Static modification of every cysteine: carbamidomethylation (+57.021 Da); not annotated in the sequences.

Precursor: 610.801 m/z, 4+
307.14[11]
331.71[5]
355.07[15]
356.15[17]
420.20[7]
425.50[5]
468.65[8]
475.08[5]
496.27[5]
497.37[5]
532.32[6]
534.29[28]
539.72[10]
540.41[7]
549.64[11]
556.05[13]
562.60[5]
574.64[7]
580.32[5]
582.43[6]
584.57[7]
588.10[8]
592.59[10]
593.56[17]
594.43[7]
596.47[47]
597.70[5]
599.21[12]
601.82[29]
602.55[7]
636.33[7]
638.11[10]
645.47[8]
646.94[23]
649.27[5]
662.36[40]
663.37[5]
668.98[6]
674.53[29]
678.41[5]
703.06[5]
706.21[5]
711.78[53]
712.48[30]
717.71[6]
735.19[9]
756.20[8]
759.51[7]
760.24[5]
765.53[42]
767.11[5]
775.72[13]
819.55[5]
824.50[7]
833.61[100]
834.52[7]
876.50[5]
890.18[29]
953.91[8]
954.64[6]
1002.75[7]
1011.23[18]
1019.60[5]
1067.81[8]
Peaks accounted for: y2 = 307.14, y3 = 420.20, y4 = 534.29, y5 = 662.36, y5++ = 331.71, y8 = 1019.60, b4 = 496.27, b9++ = 539.72, b10++ = 596.47, b11++ = 646.94, b12++ = 711.78, b13++ = 775.72, b14++ = 833.61, b14+++ = 556.05, b15++ = 890.18, b17++ = 1011.23, b17+++ = 674.53, b18+++ = 712.48, b11-H2O++ = 638.11, b19+++ or y19+++ = 765.53, y5 isotope = 663.37
Proposed peptide: M[Oxidation]HND[Dehydrated]LKEVLLTEEDIQNICK, uncertain, 60% / M[Oxidation]HNDLKE[Dehydrated]VLLTEEDIQNICK, outside chance, 20% / other, outside chance, 20%
Too few site-determining ions to place the modification firmly.

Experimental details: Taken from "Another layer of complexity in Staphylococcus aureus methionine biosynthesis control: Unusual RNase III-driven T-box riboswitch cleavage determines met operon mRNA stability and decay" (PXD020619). The sample analysed here came from Staphylococcus aureus subsp. aureus str. Newman. Recorded for this sample: strain: Newman; material: cells; medium: chemically defined medium without methionine; treatment: methionine addition after methionine deprivation; dose: 10 mM methionine; time: 60 min after methionine addition; method: Orbitrap Elite, label-free. Enzyme: trypsin. Fragmentation: CID. Fragments were measured at unit resolution, so match them within 0.5 m/z.